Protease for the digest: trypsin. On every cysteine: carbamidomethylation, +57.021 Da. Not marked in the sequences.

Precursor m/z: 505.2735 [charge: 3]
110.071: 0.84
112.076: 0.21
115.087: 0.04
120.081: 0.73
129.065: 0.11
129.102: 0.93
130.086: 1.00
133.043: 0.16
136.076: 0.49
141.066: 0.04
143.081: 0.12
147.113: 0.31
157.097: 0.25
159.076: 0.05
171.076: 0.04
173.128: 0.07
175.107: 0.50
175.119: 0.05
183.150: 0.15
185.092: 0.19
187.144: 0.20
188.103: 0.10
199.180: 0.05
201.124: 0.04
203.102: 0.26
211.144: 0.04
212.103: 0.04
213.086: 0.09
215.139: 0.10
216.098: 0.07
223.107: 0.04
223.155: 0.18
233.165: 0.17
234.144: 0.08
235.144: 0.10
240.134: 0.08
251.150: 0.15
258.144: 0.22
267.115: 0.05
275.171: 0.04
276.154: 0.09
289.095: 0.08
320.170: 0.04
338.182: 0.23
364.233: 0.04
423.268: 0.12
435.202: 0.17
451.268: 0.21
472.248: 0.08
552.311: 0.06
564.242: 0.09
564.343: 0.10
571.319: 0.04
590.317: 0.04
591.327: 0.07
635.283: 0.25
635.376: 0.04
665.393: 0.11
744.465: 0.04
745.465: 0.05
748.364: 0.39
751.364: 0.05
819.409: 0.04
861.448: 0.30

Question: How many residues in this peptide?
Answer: Residues: 13.

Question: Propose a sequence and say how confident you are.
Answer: TTLSLHIIAECQK
Estimated confidence: 99%

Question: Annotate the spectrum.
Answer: 110.071 = immonium H; 129.102 = y1-H2O; 130.086 = y1-NH3; 133.043 = immonium C(cam); 147.113 = y1; 173.128 = LS-CO internal; 175.107 = a2; 185.092 = b2-H2O; 187.144 = TL-CO internal; 201.124 = LS internal; 203.102 = b2; 215.139 = TL internal; 223.155 = LH-CO internal; 251.150 = LH internal; 258.144 = y2-NH3; 275.171 = y2; 289.095 = CQ internal; 320.170 = SLH-H2O internal; 338.182 = SLH internal; 364.233 = LHI internal; 435.202 = y3; 451.268 = LSLH internal; 564.242 = y4; 635.283 = y5; 748.364 = y6; 861.448 = y7

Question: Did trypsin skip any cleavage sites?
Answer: The peptide contains none.